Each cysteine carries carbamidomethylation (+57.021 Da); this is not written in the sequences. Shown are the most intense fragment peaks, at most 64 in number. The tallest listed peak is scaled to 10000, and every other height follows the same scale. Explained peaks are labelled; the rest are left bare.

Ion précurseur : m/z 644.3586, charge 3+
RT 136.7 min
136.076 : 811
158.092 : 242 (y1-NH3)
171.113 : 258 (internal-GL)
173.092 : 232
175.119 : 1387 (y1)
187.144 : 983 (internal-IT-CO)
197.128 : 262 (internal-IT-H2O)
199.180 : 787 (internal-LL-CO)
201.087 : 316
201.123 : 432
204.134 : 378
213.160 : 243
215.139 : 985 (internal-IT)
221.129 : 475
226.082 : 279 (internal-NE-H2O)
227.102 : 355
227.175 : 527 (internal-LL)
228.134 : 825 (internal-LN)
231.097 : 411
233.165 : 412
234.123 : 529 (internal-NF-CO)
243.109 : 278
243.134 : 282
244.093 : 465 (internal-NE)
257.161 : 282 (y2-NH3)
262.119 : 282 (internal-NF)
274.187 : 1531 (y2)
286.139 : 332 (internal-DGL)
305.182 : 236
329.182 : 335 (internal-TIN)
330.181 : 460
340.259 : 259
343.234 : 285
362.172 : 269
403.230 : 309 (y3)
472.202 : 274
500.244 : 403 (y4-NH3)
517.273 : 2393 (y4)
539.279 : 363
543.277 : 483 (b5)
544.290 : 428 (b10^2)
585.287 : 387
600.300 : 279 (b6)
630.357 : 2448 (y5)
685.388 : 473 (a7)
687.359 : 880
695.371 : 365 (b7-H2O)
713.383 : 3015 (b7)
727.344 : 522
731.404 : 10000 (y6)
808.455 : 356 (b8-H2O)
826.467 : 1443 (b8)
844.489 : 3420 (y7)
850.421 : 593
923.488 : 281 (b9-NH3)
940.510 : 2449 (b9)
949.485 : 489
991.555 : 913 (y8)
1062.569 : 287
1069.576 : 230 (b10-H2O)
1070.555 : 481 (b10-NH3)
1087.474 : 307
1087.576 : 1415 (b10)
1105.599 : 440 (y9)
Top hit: KLDADGLLNFITINEVR (confidence 99%)
Chemical formula: C86H143N23O27
Monoisotopic mass: 1930.0524 Da
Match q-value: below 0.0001
Protein's organism: Dicentrarchus labrax
Observed mass: 1930.054 Da
Residues whose order the peaks leave open: K1-D5

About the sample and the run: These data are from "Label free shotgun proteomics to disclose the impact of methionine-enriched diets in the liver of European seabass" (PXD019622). Origin (species): Dicentrarchus labrax. Conditions of this sample: material: liver; time: 85 days of feeding. The proteins were cleaved with trypsin. Tandem mass spectra were obtained on Q Exactive.